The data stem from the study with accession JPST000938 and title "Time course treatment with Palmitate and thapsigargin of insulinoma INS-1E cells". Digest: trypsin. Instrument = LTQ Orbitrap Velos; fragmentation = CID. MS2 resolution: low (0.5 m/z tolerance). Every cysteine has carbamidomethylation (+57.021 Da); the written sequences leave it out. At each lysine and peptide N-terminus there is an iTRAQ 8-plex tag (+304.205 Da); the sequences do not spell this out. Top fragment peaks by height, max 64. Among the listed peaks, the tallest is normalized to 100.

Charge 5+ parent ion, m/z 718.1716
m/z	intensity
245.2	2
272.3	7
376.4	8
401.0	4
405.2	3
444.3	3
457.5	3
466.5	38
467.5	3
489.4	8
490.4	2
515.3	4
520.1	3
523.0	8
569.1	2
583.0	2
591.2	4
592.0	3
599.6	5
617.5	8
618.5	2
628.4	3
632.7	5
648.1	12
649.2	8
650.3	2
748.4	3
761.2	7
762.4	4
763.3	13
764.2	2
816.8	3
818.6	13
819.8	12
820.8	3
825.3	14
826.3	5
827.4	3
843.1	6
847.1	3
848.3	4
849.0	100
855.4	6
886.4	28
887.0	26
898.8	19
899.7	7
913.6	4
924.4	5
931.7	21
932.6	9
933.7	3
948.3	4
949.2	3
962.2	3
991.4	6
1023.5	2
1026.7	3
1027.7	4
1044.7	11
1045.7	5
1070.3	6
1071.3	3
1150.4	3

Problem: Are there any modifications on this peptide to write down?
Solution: Yes (oxidation on M14).

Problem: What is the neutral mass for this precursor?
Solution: 3585.822 Da, obtained as 5 × (m/z − 1.00728).

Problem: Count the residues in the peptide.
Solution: 28 residues long.

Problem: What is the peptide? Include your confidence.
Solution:
1. ALQSNILPFCDEVM[Oxidation]QLLLENLGNENVHR, near certain

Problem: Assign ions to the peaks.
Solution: b1 (376.4), b6++ (466.5), b2 (489.4), b2 13C (490.4), b3 (617.5), b3 13C (618.5), y11++ (648.1), b5 (818.6), y7 or y14++ (825.3), y22+++ (886.4), y15++ (898.8), b6-H2O (913.6), b6 (931.7), b6 13C (932.6), b7-H2O (1026.7), b7 (1044.7), b7 13C (1045.7), y18++ (1070.3)